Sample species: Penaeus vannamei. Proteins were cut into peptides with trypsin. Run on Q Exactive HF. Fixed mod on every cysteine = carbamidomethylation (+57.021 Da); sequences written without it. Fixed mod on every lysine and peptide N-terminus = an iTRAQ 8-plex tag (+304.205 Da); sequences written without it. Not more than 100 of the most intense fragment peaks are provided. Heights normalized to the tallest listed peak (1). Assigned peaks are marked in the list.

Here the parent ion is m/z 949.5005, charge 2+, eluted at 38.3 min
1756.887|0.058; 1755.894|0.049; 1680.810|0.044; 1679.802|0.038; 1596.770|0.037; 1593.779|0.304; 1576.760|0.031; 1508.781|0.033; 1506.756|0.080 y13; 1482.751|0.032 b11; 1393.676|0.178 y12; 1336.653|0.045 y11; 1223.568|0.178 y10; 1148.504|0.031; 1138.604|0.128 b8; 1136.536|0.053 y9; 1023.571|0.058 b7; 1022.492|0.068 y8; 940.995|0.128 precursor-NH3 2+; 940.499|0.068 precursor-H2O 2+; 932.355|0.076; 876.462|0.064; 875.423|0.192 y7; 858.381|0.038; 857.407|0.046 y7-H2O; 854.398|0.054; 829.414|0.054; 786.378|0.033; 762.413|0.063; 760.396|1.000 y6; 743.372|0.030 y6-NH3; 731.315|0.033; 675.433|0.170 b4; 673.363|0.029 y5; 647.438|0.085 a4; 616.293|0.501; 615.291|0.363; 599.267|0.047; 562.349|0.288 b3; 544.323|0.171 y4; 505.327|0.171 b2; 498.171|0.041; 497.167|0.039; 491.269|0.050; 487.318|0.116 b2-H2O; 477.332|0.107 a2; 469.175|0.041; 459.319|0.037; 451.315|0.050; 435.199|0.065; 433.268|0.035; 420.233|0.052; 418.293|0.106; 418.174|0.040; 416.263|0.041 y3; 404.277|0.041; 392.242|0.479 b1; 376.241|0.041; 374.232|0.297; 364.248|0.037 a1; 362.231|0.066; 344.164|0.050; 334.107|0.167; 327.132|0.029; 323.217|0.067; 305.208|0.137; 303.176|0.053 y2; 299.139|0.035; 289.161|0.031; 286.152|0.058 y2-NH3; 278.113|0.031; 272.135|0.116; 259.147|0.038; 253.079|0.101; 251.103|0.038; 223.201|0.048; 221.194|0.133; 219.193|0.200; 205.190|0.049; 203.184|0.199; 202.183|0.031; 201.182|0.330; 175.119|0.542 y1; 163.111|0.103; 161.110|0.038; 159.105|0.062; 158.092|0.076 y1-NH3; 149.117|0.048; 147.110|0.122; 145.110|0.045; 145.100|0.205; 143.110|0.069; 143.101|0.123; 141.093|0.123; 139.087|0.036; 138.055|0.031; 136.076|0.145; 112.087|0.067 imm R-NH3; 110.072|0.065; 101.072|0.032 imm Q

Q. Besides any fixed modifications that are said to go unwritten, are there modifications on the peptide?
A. Yes, specifically deamidation on N8.

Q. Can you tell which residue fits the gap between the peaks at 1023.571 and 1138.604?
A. The residue matching the gap of 115.033 is asparagine (N) with deamidation, residue mass 115.027.

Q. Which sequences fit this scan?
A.
- SIGISNFN[+0.9840]SEQIQR (confident)

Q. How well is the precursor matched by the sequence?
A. The expected m/z is 949.4997, making the error +0.9 ppm.

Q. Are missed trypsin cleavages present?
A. No missed cleavages.